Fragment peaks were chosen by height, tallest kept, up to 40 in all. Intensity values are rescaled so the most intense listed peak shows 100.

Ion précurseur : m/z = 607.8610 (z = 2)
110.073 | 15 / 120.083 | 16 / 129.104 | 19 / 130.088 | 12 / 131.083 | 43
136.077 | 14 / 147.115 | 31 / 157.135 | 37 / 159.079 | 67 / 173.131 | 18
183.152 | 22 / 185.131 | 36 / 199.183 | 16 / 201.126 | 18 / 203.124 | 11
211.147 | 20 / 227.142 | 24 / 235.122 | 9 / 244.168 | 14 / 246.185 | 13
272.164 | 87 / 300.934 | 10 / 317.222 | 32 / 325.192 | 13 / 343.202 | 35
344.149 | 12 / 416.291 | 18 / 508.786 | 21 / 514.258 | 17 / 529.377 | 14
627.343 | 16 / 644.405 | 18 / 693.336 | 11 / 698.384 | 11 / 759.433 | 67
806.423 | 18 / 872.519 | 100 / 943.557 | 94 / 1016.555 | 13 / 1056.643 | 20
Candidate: SALALDDIVAVK
Chance of being right: 0.99
Mods: none; Molecular formula: C54H95N13O18; Intensity explained: 72%; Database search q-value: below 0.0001; Residues whose order the peaks leave open: S1-A2
Fragment annotation:
110.073 | 15 none / 120.083 | 16 none / 129.104 | 19 y1-H2O / 130.088 | 12 y1-NH3 / 131.083 | 43 a2
136.077 | 14 none / 147.115 | 31 y1 / 157.135 | 37 internal AL-CO / 159.079 | 67 b2 / 173.131 | 18 none
183.152 | 22 none / 185.131 | 36 internal AL / 199.183 | 16 none / 201.126 | 18 none / 203.124 | 11 none
211.147 | 20 none / 227.142 | 24 none / 235.122 | 9 none / 244.168 | 14 a3 / 246.185 | 13 y2
272.164 | 87 b3 / 300.934 | 10 none / 317.222 | 32 y3 / 325.192 | 13 b4-H2O / 343.202 | 35 b4
344.149 | 12 internal LDD / 416.291 | 18 y4 / 508.786 | 21 none / 514.258 | 17 none / 529.377 | 14 y5
627.343 | 16 none / 644.405 | 18 y6 / 693.336 | 11 none / 698.384 | 11 none / 759.433 | 67 y7
806.423 | 18 none / 872.519 | 100 y8 / 943.557 | 94 y9 / 1016.555 | 13 none / 1056.643 | 20 y10

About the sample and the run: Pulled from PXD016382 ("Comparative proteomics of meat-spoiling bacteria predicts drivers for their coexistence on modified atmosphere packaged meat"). The sample: material: bacterial cells; medium: meat simulation medium; time: exponential growth phase. Digestion enzyme: trypsin. Precursors were fragmented using HCD; instrument: Q Exactive HF-X.